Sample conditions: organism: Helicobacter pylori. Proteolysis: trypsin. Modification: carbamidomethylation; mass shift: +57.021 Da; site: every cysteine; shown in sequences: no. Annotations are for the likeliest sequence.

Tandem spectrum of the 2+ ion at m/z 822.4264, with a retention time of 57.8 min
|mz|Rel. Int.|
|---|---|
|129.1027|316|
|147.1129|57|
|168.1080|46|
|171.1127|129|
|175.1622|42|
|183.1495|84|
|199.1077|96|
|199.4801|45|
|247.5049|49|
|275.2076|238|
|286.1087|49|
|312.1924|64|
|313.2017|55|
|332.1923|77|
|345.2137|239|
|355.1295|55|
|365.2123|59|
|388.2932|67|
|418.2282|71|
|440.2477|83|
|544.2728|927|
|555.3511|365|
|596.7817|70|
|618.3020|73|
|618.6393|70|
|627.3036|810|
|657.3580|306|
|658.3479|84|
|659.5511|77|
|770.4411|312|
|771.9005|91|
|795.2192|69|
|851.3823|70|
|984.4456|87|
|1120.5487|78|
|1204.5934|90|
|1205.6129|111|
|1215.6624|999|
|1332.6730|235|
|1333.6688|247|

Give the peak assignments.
{"y1-H2O+": 129.1027, "y1+": 147.1129, "a2+": 171.1127, "b2+": 199.1077, "y2+": 275.2076, "b3+": 312.1924, "y3+": 388.2932, "b5+": 440.2477, "y14++": 771.9005, "y10+": 1204.5934, "y12+": 1332.6730, "y12+ M+1": 1333.6688}

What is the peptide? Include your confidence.
TPLGASEEDNIEIKK [firm]

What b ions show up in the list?
b2, b3 and b5.

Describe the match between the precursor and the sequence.
Referenced to the computed m/z of 822.4280, the error is -1.9 ppm.

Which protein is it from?
Serine--tRNA ligase (serS, Q9ZJD9, Helicobacter pylori), residues 113 to 127.